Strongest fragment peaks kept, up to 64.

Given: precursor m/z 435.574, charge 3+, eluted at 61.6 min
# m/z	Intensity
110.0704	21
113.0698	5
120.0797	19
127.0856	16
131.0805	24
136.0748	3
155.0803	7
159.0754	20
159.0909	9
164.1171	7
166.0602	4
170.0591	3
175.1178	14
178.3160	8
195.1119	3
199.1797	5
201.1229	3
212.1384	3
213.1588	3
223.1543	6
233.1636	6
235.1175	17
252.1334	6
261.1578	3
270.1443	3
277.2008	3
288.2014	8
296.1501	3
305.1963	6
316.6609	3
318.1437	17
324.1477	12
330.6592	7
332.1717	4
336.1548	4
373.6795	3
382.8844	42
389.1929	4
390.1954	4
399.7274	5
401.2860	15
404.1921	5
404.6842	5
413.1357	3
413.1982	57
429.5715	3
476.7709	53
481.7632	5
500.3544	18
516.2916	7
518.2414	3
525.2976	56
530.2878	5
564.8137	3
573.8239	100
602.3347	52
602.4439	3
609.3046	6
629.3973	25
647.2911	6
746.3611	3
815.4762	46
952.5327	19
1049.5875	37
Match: TGPPHWEVLLR
Estimated confidence: 99%
Elemental formula: C61H93N17O15 | Calculated monoisotopic mass: 1303.7037 Da | Explained intensity: 75% | Bond coverage: 10 of 10 | Measured neutral mass: 1303.700 Da
Peak identities: 110.0704 = H immonium | 127.0856 = internal-GP-CO | 131.0805 = a(2) | 155.0803 = internal-GP | 159.0754 = b(2) | 159.0909 = W immonium | 175.1178 = y(1) | 195.1119 = internal-PP | 213.1588 = internal-VL | 235.1175 = internal-PH | 252.1334 = internal-GPP | 288.2014 = y(2) | 296.1501 = internal-HW-CO | 324.1477 = internal-HW | 332.1717 = internal-PPH | 382.8844 = y(9)+++ | 389.1929 = internal-GPPH | 399.7274 = y(6)-NH3++ | 401.2860 = y(3) | 429.5715 = p-H2O+++ | 476.7709 = y(7)++ | 500.3544 = y(4) | 516.2916 = y(8)-H2O++ | 525.2976 = y(8)++ | 564.8137 = y(9)-H2O++ | 573.8239 = y(9)++ | 602.3347 = y(10)++ | 629.3973 = y(5) | 647.2911 = internal-PPHWE | 746.3611 = internal-PPHWEV | 815.4762 = y(6) | 952.5327 = y(7) | 1049.5875 = y(8)

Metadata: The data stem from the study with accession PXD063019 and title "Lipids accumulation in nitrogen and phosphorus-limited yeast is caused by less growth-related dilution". The study's record names Yarrowia lipolytica and Rhodotorula toruloides. Recorded for this sample: strain: IFO0880; material: cells; method: label-free data-dependent acquisition, Orbitrap Fusion Lumos. The digest was prepared with trypsin. Fragmentation method: HCD.